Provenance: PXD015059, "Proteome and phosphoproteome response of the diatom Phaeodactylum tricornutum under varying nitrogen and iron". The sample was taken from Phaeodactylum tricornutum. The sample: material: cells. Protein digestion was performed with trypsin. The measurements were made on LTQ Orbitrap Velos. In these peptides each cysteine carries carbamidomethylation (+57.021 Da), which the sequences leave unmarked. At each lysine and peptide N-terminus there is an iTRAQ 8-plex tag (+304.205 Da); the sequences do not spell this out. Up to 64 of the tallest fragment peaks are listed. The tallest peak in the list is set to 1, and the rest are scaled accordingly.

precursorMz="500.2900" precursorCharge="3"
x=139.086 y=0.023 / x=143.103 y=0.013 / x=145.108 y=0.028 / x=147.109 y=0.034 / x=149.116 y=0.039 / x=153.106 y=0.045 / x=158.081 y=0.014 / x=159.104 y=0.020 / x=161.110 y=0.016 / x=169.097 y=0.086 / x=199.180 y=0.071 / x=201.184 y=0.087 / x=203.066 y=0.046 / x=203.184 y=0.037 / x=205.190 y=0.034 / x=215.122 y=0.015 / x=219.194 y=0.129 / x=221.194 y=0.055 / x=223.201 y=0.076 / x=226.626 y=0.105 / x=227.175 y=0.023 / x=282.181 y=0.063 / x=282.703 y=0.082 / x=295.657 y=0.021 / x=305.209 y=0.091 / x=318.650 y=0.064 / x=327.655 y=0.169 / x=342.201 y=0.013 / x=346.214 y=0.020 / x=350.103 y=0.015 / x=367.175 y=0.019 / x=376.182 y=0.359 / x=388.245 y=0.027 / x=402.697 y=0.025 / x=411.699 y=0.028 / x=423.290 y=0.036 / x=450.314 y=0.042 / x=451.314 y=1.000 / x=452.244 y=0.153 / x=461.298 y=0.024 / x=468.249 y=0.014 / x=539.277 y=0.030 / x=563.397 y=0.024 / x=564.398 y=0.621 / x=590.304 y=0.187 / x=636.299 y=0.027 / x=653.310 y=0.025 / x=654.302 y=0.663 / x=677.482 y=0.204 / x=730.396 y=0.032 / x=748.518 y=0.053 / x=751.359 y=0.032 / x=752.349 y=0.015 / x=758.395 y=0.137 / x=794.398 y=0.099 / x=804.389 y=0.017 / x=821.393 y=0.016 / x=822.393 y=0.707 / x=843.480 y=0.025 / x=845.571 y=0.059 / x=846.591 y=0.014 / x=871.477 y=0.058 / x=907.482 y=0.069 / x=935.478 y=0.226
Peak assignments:
- int(PA), 169.097
- int(LI-CO), 199.180
- int(SD), 203.066
- int(LI), 227.175
- int(PAL), 282.181
- y2++, 282.703
- cleaved tag, 305.209
- y5++, 423.290
- y1, 451.314
- b1, 452.244
- b2, 539.277
- y2, 564.398
- b3-CH4SO, 590.304
- b3-H2O, 636.299
- b3, 654.302
- y3, 677.482
- y4, 748.518
- b4, 751.359
- b5-CH4SO, 758.395
- a5, 794.398
- b5-H2O, 804.389
- b5, 822.393
- y5, 845.571
- b6-CH4SO, 871.477
- a6, 907.482
- b6, 935.478
Interpretation: M(ox)SDPALIK (0.90)
Chemical formula: C52[13C]14H115N15[15N]2O19S
Precursor mass error: -13.6 ppm
Matched intensity: 73%
Cleavages seen: 7 of 7
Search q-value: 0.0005
Organism: Phaeodactylum tricornutum